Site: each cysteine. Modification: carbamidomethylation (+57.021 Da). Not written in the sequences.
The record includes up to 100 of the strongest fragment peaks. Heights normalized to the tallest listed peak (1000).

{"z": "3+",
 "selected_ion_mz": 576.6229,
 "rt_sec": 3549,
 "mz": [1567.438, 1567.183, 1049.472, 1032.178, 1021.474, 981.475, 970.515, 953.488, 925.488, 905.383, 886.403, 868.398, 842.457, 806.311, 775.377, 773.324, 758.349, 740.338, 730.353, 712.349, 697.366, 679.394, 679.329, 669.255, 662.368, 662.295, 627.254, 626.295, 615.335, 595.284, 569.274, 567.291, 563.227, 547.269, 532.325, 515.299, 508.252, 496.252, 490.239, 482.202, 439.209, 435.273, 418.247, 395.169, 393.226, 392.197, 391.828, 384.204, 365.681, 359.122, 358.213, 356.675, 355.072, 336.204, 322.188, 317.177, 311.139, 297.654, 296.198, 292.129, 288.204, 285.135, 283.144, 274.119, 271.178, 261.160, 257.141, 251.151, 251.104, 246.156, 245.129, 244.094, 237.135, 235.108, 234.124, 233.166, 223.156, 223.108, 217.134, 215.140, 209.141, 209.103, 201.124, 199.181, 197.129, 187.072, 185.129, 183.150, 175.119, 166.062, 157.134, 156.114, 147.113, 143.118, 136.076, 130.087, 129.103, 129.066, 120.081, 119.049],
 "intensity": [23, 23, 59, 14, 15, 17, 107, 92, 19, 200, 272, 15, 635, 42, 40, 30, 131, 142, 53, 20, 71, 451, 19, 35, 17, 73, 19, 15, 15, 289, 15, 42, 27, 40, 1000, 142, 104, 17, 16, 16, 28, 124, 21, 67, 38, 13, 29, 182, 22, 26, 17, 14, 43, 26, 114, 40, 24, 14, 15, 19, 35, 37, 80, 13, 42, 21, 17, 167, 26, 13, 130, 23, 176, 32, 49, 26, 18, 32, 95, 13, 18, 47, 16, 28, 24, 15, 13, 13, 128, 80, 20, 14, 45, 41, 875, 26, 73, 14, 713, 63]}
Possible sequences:
- IHAADSYQYFPFIR, 0.99
Modifications: none
Calculated mass: 1726.8467 Da
Intensity explained: 76%
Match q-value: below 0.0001
Protein: UDP-N-acetylglucosamine--N-acetylmuramyl-(pentapeptide) pyrophosphoryl-undecaprenol N-acetylglucosamine transferase (murG, A0A0B7GZQ4)
Neutral mass: 1726.847 Da
Order not fixed by the main ion series: I1-H2
Assignments: y4 532.325 | immonium Y 136.076 | immonium F 120.081 | y6 842.457 | y5 679.394 | b6 595.284 | b8 886.403 | b2 251.151 | y4-NH3 515.299 | b7-H2O 740.338 | b7 758.349 | int FP 245.129 | y1 175.119 | y3 435.273 | b3 322.188 | y7 970.515 | b5 508.252 | int FP-CO 217.134 | y7-NH3 953.488 | int YF-CO 283.144 | int HAAD 395.169 | b9 1049.472 | y12-H2O++ 730.353 | int HA 209.103 | y8++ 567.291 | y2-NH3 271.178 | b4 393.226 | y2 288.204 | int SY-CO 223.108 | int SY 251.104 | int FI-CO 233.166 | int YF 311.139 | y3-NH3 418.247 | int FI 261.160 | int YQ 292.129 | a2 223.156 | int PFI 358.213 | y5-NH3 662.368 | b5-H2O 490.239 | b8-H2O 868.398 | a9 1021.474 | int AD 187.072 | int FPF 392.197

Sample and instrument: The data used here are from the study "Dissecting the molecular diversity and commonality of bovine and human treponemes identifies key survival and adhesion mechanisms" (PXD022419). Proteins were subjected to digestion with trypsin. MS/MS acquired on Q Exactive.